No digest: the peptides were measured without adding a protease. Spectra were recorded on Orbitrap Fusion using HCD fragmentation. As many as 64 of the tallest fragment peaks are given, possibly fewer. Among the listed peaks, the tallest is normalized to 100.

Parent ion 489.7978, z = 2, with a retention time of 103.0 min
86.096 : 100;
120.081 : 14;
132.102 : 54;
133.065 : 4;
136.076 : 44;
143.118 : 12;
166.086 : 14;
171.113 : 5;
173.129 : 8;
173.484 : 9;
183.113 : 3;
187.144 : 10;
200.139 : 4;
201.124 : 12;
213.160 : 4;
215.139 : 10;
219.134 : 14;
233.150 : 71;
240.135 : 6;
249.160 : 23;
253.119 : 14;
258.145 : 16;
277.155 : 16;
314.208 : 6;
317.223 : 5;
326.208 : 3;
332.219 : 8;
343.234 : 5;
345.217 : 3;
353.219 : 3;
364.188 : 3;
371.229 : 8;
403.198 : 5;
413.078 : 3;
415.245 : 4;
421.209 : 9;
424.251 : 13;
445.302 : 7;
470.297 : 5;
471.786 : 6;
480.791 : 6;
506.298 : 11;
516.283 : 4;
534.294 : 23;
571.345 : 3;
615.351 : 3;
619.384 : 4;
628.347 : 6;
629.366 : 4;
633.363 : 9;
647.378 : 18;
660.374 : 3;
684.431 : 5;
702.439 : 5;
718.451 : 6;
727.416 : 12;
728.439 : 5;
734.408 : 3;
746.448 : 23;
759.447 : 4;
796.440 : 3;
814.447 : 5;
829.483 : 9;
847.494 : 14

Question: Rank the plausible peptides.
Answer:
1. YLSGIIVTL (0.99)

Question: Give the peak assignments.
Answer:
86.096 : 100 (immonium L/I);
120.081 : 14 (?);
132.102 : 54 (y1);
133.065 : 4 (?);
136.076 : 44 (immonium Y);
143.118 : 12 (int. GI-CO);
166.086 : 14 (?);
171.113 : 5 (int. GI);
173.129 : 8 (int. LS-CO);
173.484 : 9 (?);
183.113 : 3 (int. LS-H2O);
187.144 : 10 (?);
200.139 : 4 (?);
201.124 : 12 (int. LS);
213.160 : 4 (int. IV);
215.139 : 10 (y2-H2O);
219.134 : 14 (?);
233.150 : 71 (y2);
240.135 : 6 (int. LSG-H2O);
249.160 : 23 (a2);
253.119 : 14 (?);
258.145 : 16 (int. LSG);
277.155 : 16 (b2);
314.208 : 6 (y3-H2O);
317.223 : 5 (?);
326.208 : 3 (?);
332.219 : 8 (y3);
343.234 : 5 (?);
345.217 : 3 (?);
353.219 : 3 (?);
364.188 : 3 (b3);
371.229 : 8 (int. LSGI);
403.198 : 5 (b4-H2O);
413.078 : 3 (?);
415.245 : 4 (?);
421.209 : 9 (b4);
424.251 : 13 (?);
445.302 : 7 (y4);
470.297 : 5 (?);
471.786 : 6 (?);
480.791 : 6 (p-H2O^2+);
506.298 : 11 (a5);
516.283 : 4 (b5-H2O);
534.294 : 23 (b5);
571.345 : 3 (?);
615.351 : 3 (?);
619.384 : 4 (a6);
628.347 : 6 (?);
629.366 : 4 (b6-H2O);
633.363 : 9 (?);
647.378 : 18 (b6);
660.374 : 3 (?);
684.431 : 5 (y7-H2O);
702.439 : 5 (y7);
718.451 : 6 (a7);
727.416 : 12 (?);
728.439 : 5 (b7-H2O);
734.408 : 3 (?);
746.448 : 23 (b7);
759.447 : 4 (?);
796.440 : 3 (?);
814.447 : 5 (?);
829.483 : 9 (b8-H2O);
847.494 : 14 (b8)

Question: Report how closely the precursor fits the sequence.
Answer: A theoretical m/z of 489.7971 puts the error at +1.3 ppm.

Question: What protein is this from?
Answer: CMP-sialic acid transporter (SLC35A1, P78382), residues 214 to 222.

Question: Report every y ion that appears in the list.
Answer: y1, y2, y3, y4 and y7.

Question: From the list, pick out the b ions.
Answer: b2, b3, b4, b5, b6, b7 and b8.